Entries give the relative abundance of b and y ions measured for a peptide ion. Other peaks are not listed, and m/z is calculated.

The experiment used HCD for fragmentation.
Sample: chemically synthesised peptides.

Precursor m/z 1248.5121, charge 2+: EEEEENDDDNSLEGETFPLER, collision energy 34
514.298 | 1.00 <y4>
948.479 | 0.65 <y8>
259.092 | 0.60 <b2>
175.119 | 0.50 <y1>
1277.637 | 0.35 <y11>
661.367 | 0.31 <y5>
388.135 | 0.27 <b3>

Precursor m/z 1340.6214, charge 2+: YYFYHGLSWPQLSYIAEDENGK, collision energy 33
762.326 | 1.00 <y7>
327.134 | 0.89 <b2>
318.177 | 0.61 <y3>
1463.701 | 0.56 <y13>
474.202 | 0.55 <b3>
447.220 | 0.51 <y4>
831.346 | 0.49 <b6>
691.289 | 0.48 <y6>
944.430 | 0.45 <b7>
562.247 | 0.41 <y5>
204.134 | 0.40 <y2>
1031.462 | 0.38 <b8>
1125.506 | 0.33 <y10>
774.325 | 0.32 <b5>
875.411 | 0.28 <y8>
1217.542 | 0.27 <b9>
1038.474 | 0.21 <y9>
147.113 | 0.14 <y1>

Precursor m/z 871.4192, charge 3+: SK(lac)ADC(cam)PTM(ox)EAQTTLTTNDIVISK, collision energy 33
288.155 | 1.00 <b2>
990.547 | 0.86 <y9>
234.145 | 0.68 <y2>
1103.631 | 0.53 <y10>
147.113 | 0.49 <y1>
889.499 | 0.48 <y8>
359.193 | 0.47 <b3>
446.297 | 0.41 <y4>
347.229 | 0.41 <y3>
1204.678 | 0.35 <y11>
788.451 | 0.31 <y7>
731.303 | 0.29 <b6>
1305.726 | 0.28 <y12>
474.219 | 0.26 <b4>
559.381 | 0.18 <y5>

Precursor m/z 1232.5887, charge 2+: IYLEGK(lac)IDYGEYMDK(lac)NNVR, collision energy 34
175.119 | 1.00 <y1>
702.389 | 0.57 <y5>
1575.674 | 0.52 <y12>
277.155 | 0.46 <b2>
1111.520 | 0.46 <y8>
1688.758 | 0.42 <y13>
1297.584 | 0.36 <y10>
1460.647 | 0.29 <y11>
817.416 | 0.24 <y6>
502.273 | 0.22 <y4>

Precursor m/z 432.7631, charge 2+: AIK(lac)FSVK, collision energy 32
680.398 | 1.00 <y5>
480.282 | 0.33 <y4>
147.113 | 0.21 <y1>
185.128 | 0.20 <b2>
333.213 | 0.17 <y3>
397.245 | 0.16 <y6++>
385.245 | 0.10 <b3>
340.703 | 0.09 <y5++>
793.482 | 0.08 <y6>
246.181 | 0.07 <y2>
619.345 | 0.01 <b5>
532.313 | 0.01 <b4>

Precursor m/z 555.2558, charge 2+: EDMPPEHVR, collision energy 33
367.701 | 1.00 <y6++>
734.394 | 0.85 <y6>
637.342 | 0.76 <y5>
245.077 | 0.40 <b2>
319.174 | 0.19 <y5++>
411.246 | 0.11 <y3>
175.119 | 0.10 <y1>
865.435 | 0.09 <y7>
540.289 | 0.07 <y4>
274.187 | 0.03 <y2>
433.221 | 0.03 <y7++>
376.117 | 0.02 <b3>
980.462 | 0.02 <y8>
473.170 | 0.01 <b4>

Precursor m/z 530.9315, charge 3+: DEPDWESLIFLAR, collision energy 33
506.309 | 1.00 <y4>
619.393 | 0.55 <y5>
359.240 | 0.27 <y3>
819.509 | 0.22 <y7>
245.077 | 0.18 <b2>
175.119 | 0.15 <y1>
246.156 | 0.14 <y2>
1134.631 | 0.11 <y9>
732.477 | 0.10 <y6>
948.551 | 0.08 <y8>
1249.658 | 0.08 <y10>
643.236 | 0.05 <b5>
859.310 | 0.04 <b7>
972.395 | 0.04 <b8>
772.278 | 0.03 <b6>
253.658 | 0.03 <y4++>
310.200 | 0.02 <y5++>
457.157 | 0.02 <b4>
342.130 | 0.02 <b3>

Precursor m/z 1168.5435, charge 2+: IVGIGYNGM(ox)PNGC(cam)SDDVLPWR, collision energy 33
458.251 | 1.00 <y3>
270.181 | 0.42 <b3>
670.404 | 0.40 <y5>
175.119 | 0.35 <y1>
571.335 | 0.29 <y4>
785.430 | 0.27 <y6>
213.160 | 0.24 <b2>

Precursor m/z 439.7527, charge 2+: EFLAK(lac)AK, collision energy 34
489.303 | 1.00 <y4>
418.266 | 0.57 <y3>
602.387 | 0.48 <y5>
218.150 | 0.38 <y2>
147.113 | 0.24 <y1>
277.118 | 0.08 <b2>
749.456 | 0.03 <y6>
301.697 | 0.03 <y5++>

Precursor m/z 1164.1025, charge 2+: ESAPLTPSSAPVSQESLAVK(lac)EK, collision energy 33
1386.747 | 1.00 <y12>
1728.901 | 0.98 <y16>
476.271 | 0.42 <y3>
1190.626 | 0.30 <y10>
846.493 | 0.23 <y7>
646.377 | 0.23 <y5>
864.954 | 0.19 <y16++>
975.536 | 0.18 <y8>
915.478 | 0.17 <y17++>
575.340 | 0.17 <y4>
1457.785 | 0.13 <y13>
1544.817 | 0.13 <y14>
147.113 | 0.12 <y1>
288.119 | 0.10 <b3>
1103.594 | 0.09 <y9>
498.256 | 0.09 <b5>
870.420 | 0.08 <b9>

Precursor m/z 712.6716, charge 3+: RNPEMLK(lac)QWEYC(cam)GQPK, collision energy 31
147.113 | 1.00 <y1>
244.166 | 0.80 <y2>
741.371 | 0.62 <b6>
628.287 | 0.49 <b5>
471.247 | 0.41 <b7++>
429.246 | 0.32 <y4>
941.487 | 0.31 <b7>
271.151 | 0.25 <b2>
1069.546 | 0.22 <b8>
372.224 | 0.17 <y3>
371.189 | 0.17 <b6++>
497.247 | 0.12 <b4>
249.127 | 0.08 <b4++>
1384.668 | 0.07 <b10>
1547.731 | 0.05 <b11>
774.369 | 0.05 <b11++>
376.673 | 0.02 <y6++>
535.277 | 0.02 <b8++>
692.838 | 0.02 <b10++>
1255.625 | 0.02 <b9>

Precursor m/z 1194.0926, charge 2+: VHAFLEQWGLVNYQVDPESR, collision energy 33
488.246 | 1.00 <y4>
308.172 | 0.41 <b3>
237.135 | 0.40 <b2>
1376.680 | 0.23 <y12>
262.151 | 0.20 <y2>
455.240 | 0.15 <b4>
1107.506 | 0.15 <y9>
825.425 | 0.13 <b7>
697.367 | 0.12 <b6>
568.324 | 0.11 <b5>
1562.760 | 0.10 <y13>
1206.575 | 0.08 <y10>
603.273 | 0.08 <y5>
1819.861 | 0.08 <y15>
1181.610 | 0.07 <b10>
993.464 | 0.05 <y8>
1011.505 | 0.05 <b8>
175.119 | 0.05 <y1>
1690.818 | 0.05 <y14>
1319.659 | 0.04 <y11>
1068.526 | 0.04 <b9>
830.400 | 0.03 <y7>
702.342 | 0.03 <y6>
1557.785 | 0.03 <b13>

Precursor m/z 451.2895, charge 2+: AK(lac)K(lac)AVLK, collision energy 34
630.419 | 1.00 <y5>
147.113 | 0.61 <y1>
272.160 | 0.48 <b2>
472.277 | 0.42 <b3>
260.197 | 0.35 <y2>
430.302 | 0.30 <y4>
415.771 | 0.23 <y6++>
830.535 | 0.21 <y6>
543.314 | 0.16 <b4>
359.265 | 0.15 <y3>
642.382 | 0.06 <b5>

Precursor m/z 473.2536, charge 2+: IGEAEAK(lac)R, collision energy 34
832.416 | 1.00 <y7>
175.119 | 0.72 <y1>
375.235 | 0.43 <y2>
646.352 | 0.34 <y5>
446.272 | 0.23 <y3>
775.394 | 0.23 <y6>
171.113 | 0.20 <b2>
575.315 | 0.19 <y4>
300.155 | 0.14 <b3>
416.712 | 0.03 <y7++>